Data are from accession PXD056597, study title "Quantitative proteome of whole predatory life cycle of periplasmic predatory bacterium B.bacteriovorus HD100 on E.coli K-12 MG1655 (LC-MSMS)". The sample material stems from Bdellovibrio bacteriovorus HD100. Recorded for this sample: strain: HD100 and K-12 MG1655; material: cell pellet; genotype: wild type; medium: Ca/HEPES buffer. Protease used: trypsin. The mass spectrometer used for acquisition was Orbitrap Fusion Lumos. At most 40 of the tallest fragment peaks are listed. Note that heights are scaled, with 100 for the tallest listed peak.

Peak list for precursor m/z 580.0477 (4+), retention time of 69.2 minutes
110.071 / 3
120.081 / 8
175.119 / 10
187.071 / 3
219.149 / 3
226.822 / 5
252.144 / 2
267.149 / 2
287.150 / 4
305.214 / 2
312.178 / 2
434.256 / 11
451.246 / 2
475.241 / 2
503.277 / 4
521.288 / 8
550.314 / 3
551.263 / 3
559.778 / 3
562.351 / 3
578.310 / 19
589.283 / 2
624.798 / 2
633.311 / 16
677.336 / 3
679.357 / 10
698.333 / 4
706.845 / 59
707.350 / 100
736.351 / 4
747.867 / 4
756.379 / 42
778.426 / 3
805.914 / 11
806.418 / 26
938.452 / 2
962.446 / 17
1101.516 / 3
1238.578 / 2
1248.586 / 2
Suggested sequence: [TMTpro]-ESGEVVFFRPEFNYHR, probability 99%
Elemental formula: C101[13C]7H154N26[15N]2O29
Theoretical neutral mass: 2316.1612 Da
Matched intensity: 94%
Protein match: branched-chain-amino-acid transaminase (ilvE, Q6MNU9)
Protein's organism: Bdellovibrio bacteriovorus
Measured neutral mass: 2316.162 Da
Stretches of unproven order: P10-E11
What each peak is: [(707.350, "b4"), (706.845, "y10++"), (756.379, "y11++"), (806.418, "b5"), (578.310, "b3"), (962.446, "y7"), (633.311, "y9++"), (805.914, "y12++"), (434.256, "b1"), (679.357, "a4"), (175.119, "y1"), (120.081, "imm(F)"), (521.288, "b2"), (736.351, "y5"), (698.333, "y10-NH3++"), (503.277, "b2-H2O"), (747.867, "y11-NH3++"), (778.426, "a5"), (110.071, "imm(H)"), (550.314, "a3"), (551.263, "y8-NH3++"), (187.071, "internal GE"), (1101.516, "y8-NH3"), (559.778, "y8++"), (312.178, "y2"), (451.246, "internal FFR"), (475.241, "y3"), (589.283, "y4"), (1248.586, "y9-NH3"), (305.214, "whole tag"), (624.798, "y9-NH3++")]